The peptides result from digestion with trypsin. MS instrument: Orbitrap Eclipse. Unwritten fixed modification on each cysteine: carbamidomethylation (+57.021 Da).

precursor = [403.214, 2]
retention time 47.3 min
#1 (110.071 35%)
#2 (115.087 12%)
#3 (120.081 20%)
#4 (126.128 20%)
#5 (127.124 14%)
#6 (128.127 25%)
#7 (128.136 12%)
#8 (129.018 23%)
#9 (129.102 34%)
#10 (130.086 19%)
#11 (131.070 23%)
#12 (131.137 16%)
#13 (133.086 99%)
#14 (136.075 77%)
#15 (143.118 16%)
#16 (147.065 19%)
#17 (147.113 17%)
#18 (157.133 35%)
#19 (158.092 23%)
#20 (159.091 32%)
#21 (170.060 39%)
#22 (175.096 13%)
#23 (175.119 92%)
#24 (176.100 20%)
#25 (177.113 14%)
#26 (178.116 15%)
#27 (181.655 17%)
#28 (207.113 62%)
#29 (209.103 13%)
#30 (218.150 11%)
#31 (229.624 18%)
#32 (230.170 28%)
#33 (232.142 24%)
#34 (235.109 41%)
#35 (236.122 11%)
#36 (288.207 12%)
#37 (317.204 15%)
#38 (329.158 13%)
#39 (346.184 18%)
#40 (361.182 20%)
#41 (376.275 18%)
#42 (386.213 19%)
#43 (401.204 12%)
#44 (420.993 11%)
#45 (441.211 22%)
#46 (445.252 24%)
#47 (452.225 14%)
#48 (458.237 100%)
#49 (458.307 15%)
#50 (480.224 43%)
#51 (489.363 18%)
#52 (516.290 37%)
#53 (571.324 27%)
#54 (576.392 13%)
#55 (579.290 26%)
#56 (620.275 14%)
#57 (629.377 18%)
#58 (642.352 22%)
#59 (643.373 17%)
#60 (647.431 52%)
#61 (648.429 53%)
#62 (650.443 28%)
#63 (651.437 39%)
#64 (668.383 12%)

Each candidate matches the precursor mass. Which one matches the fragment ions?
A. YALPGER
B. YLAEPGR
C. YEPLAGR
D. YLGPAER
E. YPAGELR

Result: A, YALPGER. Tally of matched b and y ions: 8 for A, 5 for B, 3 for C, 2 for D and 3 for E.

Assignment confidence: 99%
Annotation:
458.237	y4
175.119	y1
136.075	imm(Y)
207.113	a2
235.109	b2
571.324	y5
445.252	b4
158.092	y1-NH3
441.211	y4-NH3
642.352	y6
361.182	y3
229.624	y4 2+
Probable second peptide in the scan: HADGVVIAVNGR/3 at m/z 403.22, with b2 209.103, y2 232.142, y3 346.184, b5 480.224, y5 516.290, b6 579.290, y6 629.377